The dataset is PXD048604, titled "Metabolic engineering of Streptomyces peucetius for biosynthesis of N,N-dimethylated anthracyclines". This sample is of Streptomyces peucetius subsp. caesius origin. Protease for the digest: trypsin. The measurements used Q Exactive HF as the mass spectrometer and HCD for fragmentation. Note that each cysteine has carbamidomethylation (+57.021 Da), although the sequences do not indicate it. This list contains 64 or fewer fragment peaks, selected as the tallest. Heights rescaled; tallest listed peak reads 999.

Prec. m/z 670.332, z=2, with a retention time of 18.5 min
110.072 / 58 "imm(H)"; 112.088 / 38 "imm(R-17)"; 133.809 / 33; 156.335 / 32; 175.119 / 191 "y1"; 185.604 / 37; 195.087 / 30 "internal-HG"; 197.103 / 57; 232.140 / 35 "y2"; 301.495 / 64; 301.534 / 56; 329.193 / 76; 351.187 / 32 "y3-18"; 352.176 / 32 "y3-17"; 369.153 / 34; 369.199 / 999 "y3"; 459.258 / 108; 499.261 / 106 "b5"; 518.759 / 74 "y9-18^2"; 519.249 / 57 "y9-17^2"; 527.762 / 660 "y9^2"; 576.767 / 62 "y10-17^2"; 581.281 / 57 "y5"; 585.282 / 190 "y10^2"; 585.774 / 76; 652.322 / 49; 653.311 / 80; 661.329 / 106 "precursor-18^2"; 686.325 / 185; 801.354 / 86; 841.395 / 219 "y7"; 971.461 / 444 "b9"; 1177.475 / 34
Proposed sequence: IGN[+0.9840]GRPYPDHGR - 0.99
Matched intensity: 77%
Bonds covered: 7 of 11
Source protein: Type II toxin-antitoxin system VapB family antitoxin (OGH68_17680, A0ABY6I808)
Residues: 6-17
Protein's organism: Streptomyces peucetius
Order taken from the database: I1-G2, G4-R5, P6-Y7, P8-D9